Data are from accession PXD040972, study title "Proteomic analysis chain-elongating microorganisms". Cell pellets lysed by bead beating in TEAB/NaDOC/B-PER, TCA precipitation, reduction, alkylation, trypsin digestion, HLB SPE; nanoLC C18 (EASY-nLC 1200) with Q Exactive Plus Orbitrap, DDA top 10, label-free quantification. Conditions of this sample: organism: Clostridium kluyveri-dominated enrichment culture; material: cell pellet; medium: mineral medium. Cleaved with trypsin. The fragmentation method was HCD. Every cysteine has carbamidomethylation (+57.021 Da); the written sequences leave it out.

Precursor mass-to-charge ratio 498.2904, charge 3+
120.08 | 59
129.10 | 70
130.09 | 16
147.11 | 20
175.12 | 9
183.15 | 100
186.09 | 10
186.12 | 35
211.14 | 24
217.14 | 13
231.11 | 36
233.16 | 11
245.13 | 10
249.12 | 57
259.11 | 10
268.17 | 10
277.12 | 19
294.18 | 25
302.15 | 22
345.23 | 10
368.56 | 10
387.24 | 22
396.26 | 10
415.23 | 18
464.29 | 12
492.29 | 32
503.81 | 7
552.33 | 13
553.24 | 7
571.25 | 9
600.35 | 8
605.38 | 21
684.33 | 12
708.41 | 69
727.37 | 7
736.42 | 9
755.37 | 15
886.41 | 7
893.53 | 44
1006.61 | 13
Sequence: EFLPIGKPFGIFK
Chance of being right: 99%
Modifications: none; Monoisotopic mass: 1491.8490 Da; Mass error: +0.3 ppm; Explained intensity: 75%; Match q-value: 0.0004
Peaks accounted for: y1 = 147.11, y2 = 294.18, y4 = 464.29, y6 = 708.41, y8 = 893.53, y9 = 1006.61, y9²⁺ = 503.81, y10²⁺ = 552.33, y10³⁺ = 368.56, b2 = 277.12, y1-H2O = 129.10, y1-NH3 = 130.09, b2-H2O = 259.11, a2 = 249.12, int LP-CO = 183.15, int GK = 186.12, int LP = 211.14, int PF-CO = 217.14, int PF = 245.13, int PIG = 268.17, int PFG = 302.15, int PIGK = 396.26, int PFGI = 415.23, imm. F = 120.08